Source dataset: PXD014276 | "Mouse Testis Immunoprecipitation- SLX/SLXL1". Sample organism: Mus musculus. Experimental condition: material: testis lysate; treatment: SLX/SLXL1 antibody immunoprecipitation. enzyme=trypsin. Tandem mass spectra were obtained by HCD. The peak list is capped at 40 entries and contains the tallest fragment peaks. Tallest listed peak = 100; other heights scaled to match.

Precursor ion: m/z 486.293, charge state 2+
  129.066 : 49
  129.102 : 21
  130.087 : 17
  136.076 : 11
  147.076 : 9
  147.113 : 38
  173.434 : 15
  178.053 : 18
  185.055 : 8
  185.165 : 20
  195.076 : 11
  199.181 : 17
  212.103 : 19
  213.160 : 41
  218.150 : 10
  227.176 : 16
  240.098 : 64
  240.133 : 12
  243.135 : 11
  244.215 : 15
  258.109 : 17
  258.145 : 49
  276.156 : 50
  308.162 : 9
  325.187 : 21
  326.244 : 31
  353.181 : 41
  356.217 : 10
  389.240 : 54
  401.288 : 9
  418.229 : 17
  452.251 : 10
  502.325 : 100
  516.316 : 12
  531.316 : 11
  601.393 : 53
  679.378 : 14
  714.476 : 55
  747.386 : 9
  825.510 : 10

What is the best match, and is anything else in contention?
EQLVLLEK (confidence 99%)

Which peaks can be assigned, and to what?
y(1)-H2O at 129.102; y(1)-NH3 at 130.087; y(1) at 147.113; int. LV-CO at 185.165; int. LL-CO at 199.181; int. LV at 213.160; int. LL at 227.176; b(2)-H2O at 240.098; int. LE at 243.135; b(2) at 258.109; y(2)-H2O at 258.145; y(2) at 276.156; int. LVL at 326.244; b(3)-H2O at 353.181; int. LLE at 356.217; y(3) at 389.240; b(4)-H2O at 452.251; y(4) at 502.325; y(5) at 601.393; y(6) at 714.476; y(7)-NH3 at 825.510

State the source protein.
HAUS augmin-like complex subunit 4 (Haus4, Q8BFT2), residues 222 to 229; the same sequence is also encoded elsewhere (other genes: 1).

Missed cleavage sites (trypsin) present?
Zero missed sites.

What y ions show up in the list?
y1, y2, y3, y4, y5 and y6.